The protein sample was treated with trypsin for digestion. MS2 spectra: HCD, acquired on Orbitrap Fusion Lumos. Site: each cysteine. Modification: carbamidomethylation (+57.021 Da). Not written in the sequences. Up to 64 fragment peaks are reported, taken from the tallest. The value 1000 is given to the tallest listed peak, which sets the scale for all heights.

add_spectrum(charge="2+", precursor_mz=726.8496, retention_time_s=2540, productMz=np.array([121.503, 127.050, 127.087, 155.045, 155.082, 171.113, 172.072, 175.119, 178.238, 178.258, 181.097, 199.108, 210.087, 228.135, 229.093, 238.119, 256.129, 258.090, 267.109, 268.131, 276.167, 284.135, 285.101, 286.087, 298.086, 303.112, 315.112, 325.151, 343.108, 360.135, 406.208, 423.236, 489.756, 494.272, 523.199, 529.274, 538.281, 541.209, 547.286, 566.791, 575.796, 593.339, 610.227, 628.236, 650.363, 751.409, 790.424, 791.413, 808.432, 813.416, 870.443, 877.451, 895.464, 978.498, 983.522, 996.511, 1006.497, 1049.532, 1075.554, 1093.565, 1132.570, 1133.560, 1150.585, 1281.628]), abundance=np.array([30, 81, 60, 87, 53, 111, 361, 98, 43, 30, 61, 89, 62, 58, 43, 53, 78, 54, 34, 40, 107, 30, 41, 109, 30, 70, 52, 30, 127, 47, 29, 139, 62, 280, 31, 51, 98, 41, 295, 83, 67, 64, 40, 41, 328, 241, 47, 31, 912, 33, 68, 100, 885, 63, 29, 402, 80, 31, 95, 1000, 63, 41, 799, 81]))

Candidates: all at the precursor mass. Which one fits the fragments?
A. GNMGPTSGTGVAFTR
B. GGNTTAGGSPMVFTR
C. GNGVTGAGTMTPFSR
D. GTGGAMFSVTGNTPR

GNMGPTSGTGVAFTR, labeled A. b and y ions matched in the spectrum: 18 for A, 4 for B, 4 for C and 3 for D.

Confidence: 99%
What each peak is: {"175.12": "y1", "276.17": "y2", "423.24": "y3", "494.27": "y4", "593.34": "y5", "650.36": "y6", "751.41": "y7", "808.43": "y8", "895.46": "y9", "996.51": "y10", "1093.57": "y11", "547.29": "y11++", "1150.59": "y12", "575.80": "y12++", "1281.63": "y13", "172.07": "b2", "303.11": "b3", "360.14": "b4", "406.21": "y3-NH3", "790.42": "y8-H2O", "791.41": "y8-NH3", "877.45": "y9-H2O", "978.50": "y10-H2O", "489.76": "y10-H2O++", "1075.55": "y11-H2O", "538.28": "y11-H2O++", "1132.57": "y12-H2O", "1133.56": "y12-NH3", "566.79": "y12-H2O++", "155.05": "b2-NH3", "285.10": "b3-H2O", "286.09": "b3-NH3", "343.11": "b4-NH3", "541.21": "b6-NH3", "628.24": "b7-NH3", "127.09": "GP-CO internal", "155.08": "GP internal", "171.11": "VA internal", "181.10": "PT-H2O internal", "199.11": "PT internal", "228.14": "GVA internal", "238.12": "GPT-H2O internal", "256.13": "GPT internal"}